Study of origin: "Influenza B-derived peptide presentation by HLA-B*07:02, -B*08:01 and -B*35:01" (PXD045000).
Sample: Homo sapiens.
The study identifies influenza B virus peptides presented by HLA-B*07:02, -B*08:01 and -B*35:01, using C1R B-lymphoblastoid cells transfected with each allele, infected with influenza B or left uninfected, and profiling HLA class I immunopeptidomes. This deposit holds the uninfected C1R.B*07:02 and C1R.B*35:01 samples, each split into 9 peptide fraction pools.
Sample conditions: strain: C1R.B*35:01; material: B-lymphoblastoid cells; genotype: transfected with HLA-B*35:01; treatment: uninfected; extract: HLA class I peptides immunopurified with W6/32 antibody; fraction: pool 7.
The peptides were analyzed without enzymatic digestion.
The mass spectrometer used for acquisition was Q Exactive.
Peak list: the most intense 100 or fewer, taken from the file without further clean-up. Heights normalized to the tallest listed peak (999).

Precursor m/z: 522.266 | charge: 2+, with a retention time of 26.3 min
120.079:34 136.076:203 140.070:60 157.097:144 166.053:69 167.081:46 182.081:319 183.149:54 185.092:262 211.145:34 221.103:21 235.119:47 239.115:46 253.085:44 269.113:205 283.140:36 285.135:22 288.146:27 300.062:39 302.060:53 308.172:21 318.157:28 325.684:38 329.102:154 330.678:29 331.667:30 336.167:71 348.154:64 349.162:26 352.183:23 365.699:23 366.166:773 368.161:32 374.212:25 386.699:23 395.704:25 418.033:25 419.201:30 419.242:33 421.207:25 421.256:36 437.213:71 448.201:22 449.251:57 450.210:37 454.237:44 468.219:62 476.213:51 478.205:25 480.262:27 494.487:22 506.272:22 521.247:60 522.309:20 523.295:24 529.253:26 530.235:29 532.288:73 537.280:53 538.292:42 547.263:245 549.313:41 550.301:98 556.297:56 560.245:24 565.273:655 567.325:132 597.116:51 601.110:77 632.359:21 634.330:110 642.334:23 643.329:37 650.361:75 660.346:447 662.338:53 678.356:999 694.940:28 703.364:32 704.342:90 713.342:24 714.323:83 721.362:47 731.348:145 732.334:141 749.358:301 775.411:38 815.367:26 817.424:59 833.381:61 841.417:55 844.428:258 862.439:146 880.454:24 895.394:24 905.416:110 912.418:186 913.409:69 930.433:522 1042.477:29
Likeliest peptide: IPTHTQPSY, probability 0.99
PTMs: none; Chemical formula: C47H70N12O15; Matched intensity: 66%; Bond coverage: 8 of 8; Order not fixed by the main ion series: none
What each peak is: y1 at 182.081; y2 at 269.113; y3 at 366.166; y6 at 732.334; y7 at 833.381; y8 at 930.433; b2 at 211.145; b4 at 449.251; b5 at 550.301; b6 at 678.356; b7 at 775.411; b8 at 862.439; y3-H2O at 348.154; y4-H2O at 476.213; y6-H2O at 714.323; y7-H2O at 815.367; y8-H2O at 912.418; y8-NH3 at 913.409; b5-H2O at 532.288; b6-H2O at 660.346; b6-H2O^2 at 330.678; b8-H2O at 844.428; a2 at 183.149; a4 at 421.256; a6 at 650.361; PS-CO internal at 157.097; PS-H2O internal at 167.081; PS internal at 185.092; TH-H2O internal at 221.103; TH internal at 239.115; PTH-H2O internal at 318.157; PTH internal at 336.167; PTHT internal at 437.213; THTQ internal at 468.219; PTHTQ internal at 565.273; imm(Y) at 136.076
Probable co-eluting peptide: HPAIHFSSM(ox) [z=2] - y1 at 166.053; b2 at 235.119; y2 at 253.085; b4 at 419.242; b5 at 556.297; b6 at 703.364; y8 at 905.416